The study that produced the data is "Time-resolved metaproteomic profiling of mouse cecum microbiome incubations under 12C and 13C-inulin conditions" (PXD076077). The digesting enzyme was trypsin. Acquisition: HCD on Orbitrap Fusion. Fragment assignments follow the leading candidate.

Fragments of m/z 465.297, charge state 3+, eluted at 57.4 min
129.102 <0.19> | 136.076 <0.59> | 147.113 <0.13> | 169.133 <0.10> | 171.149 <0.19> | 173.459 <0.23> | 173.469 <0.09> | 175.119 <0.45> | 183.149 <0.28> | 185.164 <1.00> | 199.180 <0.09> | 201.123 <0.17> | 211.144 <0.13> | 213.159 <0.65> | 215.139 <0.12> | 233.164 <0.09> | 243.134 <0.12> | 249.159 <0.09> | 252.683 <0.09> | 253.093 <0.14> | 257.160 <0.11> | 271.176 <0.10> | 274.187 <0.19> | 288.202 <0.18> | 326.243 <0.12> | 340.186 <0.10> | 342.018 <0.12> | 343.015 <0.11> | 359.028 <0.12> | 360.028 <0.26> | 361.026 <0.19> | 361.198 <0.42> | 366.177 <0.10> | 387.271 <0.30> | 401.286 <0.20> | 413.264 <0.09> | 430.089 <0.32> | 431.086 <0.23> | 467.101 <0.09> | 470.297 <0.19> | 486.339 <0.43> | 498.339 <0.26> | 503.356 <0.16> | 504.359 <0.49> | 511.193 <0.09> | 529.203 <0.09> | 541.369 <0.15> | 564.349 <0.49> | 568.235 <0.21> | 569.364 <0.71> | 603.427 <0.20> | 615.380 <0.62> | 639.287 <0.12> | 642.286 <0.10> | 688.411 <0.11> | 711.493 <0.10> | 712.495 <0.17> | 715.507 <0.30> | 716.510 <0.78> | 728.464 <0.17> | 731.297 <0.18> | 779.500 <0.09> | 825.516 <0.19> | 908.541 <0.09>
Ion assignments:
y1 +R: 175.119
y2 +V: 274.187
y3 +I: 387.271
y4 +V: 486.339
y5 +E: 615.380
y6 +L: 728.464
y7 +P: 825.516
y7(2+): 413.264
b4: 470.297
b5 +V: 569.364
b7 +PL: 779.500
b8 +E: 908.541
y2-NH3: 257.160
b2-NH3: 211.144
b3-NH3: 340.186
a5: 541.369
ID: KVEIVPLEVIVR
Match confidence: firm
Close rivals: nothing close
Modifications: none
Theoretical neutral mass: 1392.8704 Da
Bond coverage: 8 of 11
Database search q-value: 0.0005
Measured neutral mass: 1392.869 Da